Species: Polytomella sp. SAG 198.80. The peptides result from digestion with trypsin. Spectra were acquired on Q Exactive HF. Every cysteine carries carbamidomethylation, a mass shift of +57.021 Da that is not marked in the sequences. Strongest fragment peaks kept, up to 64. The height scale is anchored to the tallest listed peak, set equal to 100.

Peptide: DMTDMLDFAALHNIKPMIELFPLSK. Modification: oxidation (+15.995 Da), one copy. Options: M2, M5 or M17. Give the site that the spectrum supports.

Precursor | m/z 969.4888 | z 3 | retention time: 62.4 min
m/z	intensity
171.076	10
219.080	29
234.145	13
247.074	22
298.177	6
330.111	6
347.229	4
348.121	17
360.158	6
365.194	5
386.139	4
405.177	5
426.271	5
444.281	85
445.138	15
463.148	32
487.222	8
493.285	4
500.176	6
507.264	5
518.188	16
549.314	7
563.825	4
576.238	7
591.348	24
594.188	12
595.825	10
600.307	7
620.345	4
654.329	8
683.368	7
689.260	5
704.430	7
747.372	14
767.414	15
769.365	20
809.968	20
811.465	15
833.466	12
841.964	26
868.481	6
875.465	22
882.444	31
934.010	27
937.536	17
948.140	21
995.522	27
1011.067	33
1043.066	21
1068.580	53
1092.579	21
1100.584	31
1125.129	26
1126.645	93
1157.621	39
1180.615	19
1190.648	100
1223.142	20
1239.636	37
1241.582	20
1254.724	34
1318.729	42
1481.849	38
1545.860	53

ion(s): y(10) at 1190.648, y(11) at 1318.729 and y(13) at 1545.860 | fits: M17 | does not fit: M5. Fits M17, not M2: y(10) at 1190.648, y(11) at 1318.729 and y(13) at 1545.860. It is on M17, making the peptide DMTDMLDFAALHNIKPM(ox)IELFPLSK.

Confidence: confident, 99%
Ions assigned: a(2) 219.080; y(2) 234.145; b(2) 247.074; int(PLS) 298.177; b(3)-H2O 330.111; y(3) 347.229; b(3) 348.121; int(DML) 360.158; int(LHN) 365.194; int(DFAA) 405.177; y(4)-H2O 426.271; y(4) 444.281; b(4)-H2O 445.138; b(4) 463.148; int(PM(ox)IE) 487.222; int(HNIK) 493.285; y(10)-CH4SO 2+ 563.825; y(5) 591.348; b(5) 594.188; y(10) 2+ 595.825; int(PM(ox)IEL) 600.307; b(6)-H2O 689.260; y(6) 704.430; int(PM(ox)IELF) 747.372; y(14)-CH4SO 2+ 809.968; y(7) 833.466; y(14) 2+ 841.964; y(18) 2+ 1043.066; y(19) 2+ 1100.584; y(10)-CH4SO 1126.645; y(10) 1190.648; y(11) 1318.729; y(13) 1545.860